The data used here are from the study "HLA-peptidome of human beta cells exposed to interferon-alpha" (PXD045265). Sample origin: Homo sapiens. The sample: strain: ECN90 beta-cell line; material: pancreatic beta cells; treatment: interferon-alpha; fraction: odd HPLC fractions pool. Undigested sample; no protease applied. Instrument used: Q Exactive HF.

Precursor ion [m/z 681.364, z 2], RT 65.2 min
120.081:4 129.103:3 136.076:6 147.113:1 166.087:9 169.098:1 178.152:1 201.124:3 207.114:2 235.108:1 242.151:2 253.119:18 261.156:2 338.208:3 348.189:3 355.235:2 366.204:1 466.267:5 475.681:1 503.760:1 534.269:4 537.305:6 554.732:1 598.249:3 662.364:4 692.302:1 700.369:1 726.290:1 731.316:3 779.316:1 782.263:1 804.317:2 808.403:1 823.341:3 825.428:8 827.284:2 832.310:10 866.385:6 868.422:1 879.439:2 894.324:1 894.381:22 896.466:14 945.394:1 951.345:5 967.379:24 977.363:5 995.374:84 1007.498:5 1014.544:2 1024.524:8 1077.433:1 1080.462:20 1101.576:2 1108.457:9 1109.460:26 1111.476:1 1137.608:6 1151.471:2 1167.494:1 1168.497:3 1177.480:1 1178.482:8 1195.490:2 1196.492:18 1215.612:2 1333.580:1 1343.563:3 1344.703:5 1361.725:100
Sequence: (pyro)-QLLQAYKWSNK, confident
Mods: cyclisation to pyroglutamate on the N-terminus | Elemental formula: C64H96N16O17 | Share of listed intensity explained: 37% | Cleavages seen: 9 of 10 | From protein: Mediator of RNA polymerase II transcription subunit 27 (MED27, Q6P2C8) | Protein positions: 106-116 | Taxon: Homo sapiens
Peak labels: 1361.725 (parent), 896.466 (y7), 1024.524 (y8), 825.428 (y6), 136.076 (Y immonium), 1137.608 (y9), 537.305 (b5), 1007.498 (y8-NH3), 466.267 (b4), 662.364 (y5), 534.269 (y4), 338.208 (b3), 129.103 (y1-H2O), 348.189 (y3), 1014.544 (b8), 261.156 (y2), 207.114 (b2-H2O), 1215.612 (b10), 1101.576 (b9), 879.439 (y7-NH3), 147.113 (y1), 808.403 (y6-NH3), 503.760 (y8-H2O^2+), 700.369 (b6)